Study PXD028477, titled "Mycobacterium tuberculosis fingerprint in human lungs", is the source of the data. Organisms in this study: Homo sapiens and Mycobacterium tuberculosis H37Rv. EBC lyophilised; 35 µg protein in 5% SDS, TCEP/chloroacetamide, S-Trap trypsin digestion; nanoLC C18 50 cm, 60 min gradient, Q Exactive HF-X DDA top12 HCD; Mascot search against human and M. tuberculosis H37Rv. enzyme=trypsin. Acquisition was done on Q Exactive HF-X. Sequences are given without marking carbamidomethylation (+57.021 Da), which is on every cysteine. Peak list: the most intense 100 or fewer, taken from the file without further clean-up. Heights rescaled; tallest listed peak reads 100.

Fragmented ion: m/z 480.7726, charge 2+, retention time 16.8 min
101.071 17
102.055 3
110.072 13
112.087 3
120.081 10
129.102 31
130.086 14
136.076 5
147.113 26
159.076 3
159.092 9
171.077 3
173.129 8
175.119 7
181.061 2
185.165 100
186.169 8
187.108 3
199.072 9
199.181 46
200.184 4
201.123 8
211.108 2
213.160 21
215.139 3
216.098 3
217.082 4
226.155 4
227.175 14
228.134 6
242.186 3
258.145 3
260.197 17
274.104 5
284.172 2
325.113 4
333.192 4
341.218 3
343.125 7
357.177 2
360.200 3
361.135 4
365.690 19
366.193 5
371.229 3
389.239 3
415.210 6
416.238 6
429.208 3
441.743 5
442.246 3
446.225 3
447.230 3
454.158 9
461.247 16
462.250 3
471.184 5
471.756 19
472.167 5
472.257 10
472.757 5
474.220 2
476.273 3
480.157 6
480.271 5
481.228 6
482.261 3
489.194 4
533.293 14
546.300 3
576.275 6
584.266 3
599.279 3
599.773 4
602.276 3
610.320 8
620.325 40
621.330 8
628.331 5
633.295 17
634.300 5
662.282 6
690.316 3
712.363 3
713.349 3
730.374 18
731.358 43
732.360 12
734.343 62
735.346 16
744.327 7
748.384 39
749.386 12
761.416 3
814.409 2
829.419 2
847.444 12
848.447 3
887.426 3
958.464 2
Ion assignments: 147.113: y1 +K, 260.197: y2 +L, 389.239: y3 +E, 476.273: y4 +S, 533.293: y5 +G, 620.325: y6 +S, 748.384: y7 +Q, 847.444: y8 +V, 213.160: b2 +LV, 341.218: b3 +Q, 129.102: y1-H2O, 130.086: y1-NH3, 242.186: y2-H2O, 371.229: y3-H2O, 258.145: y5-H2O^2+, 730.374: y7-H2O, 731.358: y7-NH3, 365.690: y7-H2O^2+, 185.165: a2, 199.072: internal SE-H2O, 216.098: internal QS, 217.082: internal SE, 228.134: internal VQ, 274.104: internal GSE, 361.135: internal SGSE, 101.071: imm(Q), 102.055: imm(E), 186.169: a2 M+1, 366.193: y7-H2O^2+ M+1, 621.330: y6 M+1, 732.360: y7-NH3 M+1, 749.386: y7 M+1, 848.447: y8 M+1
First choice: LVQSGSELK
Reliability: almost certain
Mods: none | Calculated monoisotopic mass: 959.5288 Da | Cleavages seen: 8 of 8 | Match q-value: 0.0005 | Measured neutral mass: 959.531 Da | Termini: one end was not made by the enzyme